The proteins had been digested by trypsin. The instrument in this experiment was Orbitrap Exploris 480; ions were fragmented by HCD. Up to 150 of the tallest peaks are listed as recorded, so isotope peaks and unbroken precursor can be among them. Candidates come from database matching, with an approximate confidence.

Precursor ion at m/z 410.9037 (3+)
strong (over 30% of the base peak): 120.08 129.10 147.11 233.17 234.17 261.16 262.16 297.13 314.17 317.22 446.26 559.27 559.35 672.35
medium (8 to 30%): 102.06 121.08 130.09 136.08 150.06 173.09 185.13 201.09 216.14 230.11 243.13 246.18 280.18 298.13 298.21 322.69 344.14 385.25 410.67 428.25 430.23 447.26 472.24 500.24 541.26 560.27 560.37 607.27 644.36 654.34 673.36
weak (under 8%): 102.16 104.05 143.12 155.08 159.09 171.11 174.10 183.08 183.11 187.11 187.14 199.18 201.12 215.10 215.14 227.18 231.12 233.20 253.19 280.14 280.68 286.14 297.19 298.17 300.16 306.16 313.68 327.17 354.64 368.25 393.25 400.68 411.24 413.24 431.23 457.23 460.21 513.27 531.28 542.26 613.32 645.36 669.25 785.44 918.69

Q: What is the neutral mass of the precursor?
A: 1229.689 Da, where the mass equals 3 times (m/z − 1.00728).

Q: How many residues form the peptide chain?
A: Residues: 11.

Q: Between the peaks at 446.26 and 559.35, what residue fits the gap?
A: Observed difference: 113.09. Matching residue: leucine or isoleucine (L/I). Residue mass: 113.08.

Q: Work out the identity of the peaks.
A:
147.11 → y1 +K
246.18 → y2 +V
317.22 → y3 +A
446.26 → y4 +E
559.35 → y5 +L
280.18 → y5 2+
216.14 → b2 +SK
430.23 → b4 +VN(+0.98)
559.27 → b5 +E
280.14 → b5 2+
672.35 → b6 +I
785.44 → b7 +L
129.10 → y1-H2O
130.09 → y1-NH3
428.25 → y4-H2O
297.19 → b3-H2O
298.17 → b3-NH3
541.26 → b5-H2O
654.34 → b6-H2O
531.28 → a5
644.36 → a6
143.12 → internal AV-CO
171.11 → internal AV
173.09 → internal EA-CO
183.08 → internal EA-H2O
199.18 → internal IL-CO
201.09 → internal EA
215.10 → internal VN(+0.98)
215.14 → internal EI-CO
227.18 → internal IL
243.13 → internal EI
300.16 → internal EAV
314.17 → internal LEA
344.14 → internal VN(+0.98)E
413.24 → internal LEAV
457.23 → internal VN(+0.98)EI
472.24 → internal KVN(+0.98)E
102.06 → imm E
174.10 → internal EA-CO iso1
280.68 → y5 2+ iso1
431.23 → b4 iso1
447.26 → y4 iso1
560.27 → b5 iso1
645.36 → a6 iso1

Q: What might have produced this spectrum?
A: SKVN(+0.98)EILEAVK
Certainty: 0.99
Lower-ranked matches: none in contention

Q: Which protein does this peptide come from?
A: Large ribosomal subunit protein bL12 (rplL, A0A1M4YWK0, Desulfofundulus australicus), residues 2 to 12; number of other genes with the same peptide: 1.

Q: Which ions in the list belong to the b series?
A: b2, b4, b5, b6 and b7.